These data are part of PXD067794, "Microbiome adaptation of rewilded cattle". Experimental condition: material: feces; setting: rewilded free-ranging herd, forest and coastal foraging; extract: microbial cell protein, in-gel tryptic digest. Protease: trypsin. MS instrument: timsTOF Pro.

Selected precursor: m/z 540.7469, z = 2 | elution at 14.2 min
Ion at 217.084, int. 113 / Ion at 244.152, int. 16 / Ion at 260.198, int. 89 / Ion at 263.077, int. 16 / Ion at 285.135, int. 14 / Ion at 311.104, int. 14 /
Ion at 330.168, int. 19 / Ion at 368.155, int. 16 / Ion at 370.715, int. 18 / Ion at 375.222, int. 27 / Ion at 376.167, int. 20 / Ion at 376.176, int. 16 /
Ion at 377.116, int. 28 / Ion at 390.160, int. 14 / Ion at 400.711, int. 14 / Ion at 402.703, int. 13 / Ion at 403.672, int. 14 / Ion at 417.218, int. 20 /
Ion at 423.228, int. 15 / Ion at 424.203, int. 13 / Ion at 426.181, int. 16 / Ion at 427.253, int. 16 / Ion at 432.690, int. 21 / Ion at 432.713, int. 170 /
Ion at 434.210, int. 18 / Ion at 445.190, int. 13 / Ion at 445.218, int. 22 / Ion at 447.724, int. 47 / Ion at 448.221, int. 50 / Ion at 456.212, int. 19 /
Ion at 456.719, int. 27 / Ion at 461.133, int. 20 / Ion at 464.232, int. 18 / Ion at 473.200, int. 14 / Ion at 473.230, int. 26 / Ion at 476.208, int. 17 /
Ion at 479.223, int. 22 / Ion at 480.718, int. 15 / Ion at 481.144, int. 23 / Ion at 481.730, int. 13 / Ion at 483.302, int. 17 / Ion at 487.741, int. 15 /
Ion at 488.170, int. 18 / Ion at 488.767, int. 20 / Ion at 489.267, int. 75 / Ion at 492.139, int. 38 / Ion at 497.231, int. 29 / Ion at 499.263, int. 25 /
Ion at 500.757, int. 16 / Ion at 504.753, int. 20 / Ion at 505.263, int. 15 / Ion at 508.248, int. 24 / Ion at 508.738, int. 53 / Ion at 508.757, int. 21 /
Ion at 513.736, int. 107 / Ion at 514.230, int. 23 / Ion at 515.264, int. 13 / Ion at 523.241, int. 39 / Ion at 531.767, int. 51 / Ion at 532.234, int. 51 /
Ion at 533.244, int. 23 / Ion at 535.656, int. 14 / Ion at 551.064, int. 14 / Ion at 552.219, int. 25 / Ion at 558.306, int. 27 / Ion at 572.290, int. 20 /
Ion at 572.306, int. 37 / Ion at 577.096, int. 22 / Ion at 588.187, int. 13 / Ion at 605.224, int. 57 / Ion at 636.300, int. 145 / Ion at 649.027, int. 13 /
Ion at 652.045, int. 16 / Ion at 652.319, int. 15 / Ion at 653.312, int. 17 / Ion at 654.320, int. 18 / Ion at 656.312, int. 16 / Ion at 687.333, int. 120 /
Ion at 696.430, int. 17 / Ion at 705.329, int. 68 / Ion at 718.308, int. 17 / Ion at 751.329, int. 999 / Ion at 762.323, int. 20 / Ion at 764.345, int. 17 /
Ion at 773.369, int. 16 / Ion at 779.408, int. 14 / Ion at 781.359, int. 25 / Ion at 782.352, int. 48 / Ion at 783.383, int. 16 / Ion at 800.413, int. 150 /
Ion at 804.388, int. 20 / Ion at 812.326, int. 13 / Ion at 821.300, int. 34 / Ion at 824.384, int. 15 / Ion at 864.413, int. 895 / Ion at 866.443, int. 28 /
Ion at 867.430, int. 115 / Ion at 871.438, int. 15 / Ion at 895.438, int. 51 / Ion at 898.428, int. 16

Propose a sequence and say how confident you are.
SEIDM[Oxidation]NDIK (near certain, 99%)

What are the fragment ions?
b2 (217.084) | y2 (260.198) | b3 (330.168) | y3 (375.222) | y6++ (376.167) | y7-CH4SO++ (400.711) | y7-NH3++ (424.203) | y7++ (432.713) | b4 (445.190) | y4 (489.267) | int DM[Oxidation]ND (492.139) | y8++ (497.231) | precursor-NH3++ (532.234) | y5-CH4SO (572.306) | y5 (636.300) | y6-CH4SO (687.333) | y6 (751.329) | y7-CH4SO (800.413) | b7 (821.300) | y7 (864.413)

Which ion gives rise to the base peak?
Identity of m/z 751.329: y6 - the last 6 residues (DMNDIK), charge 1+.

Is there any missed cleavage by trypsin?
Missed sites: 0.

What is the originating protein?
Annexin A1 (ANXA1, P46193), residues 304 to 312; the same sequence is also encoded elsewhere (other genes: 1).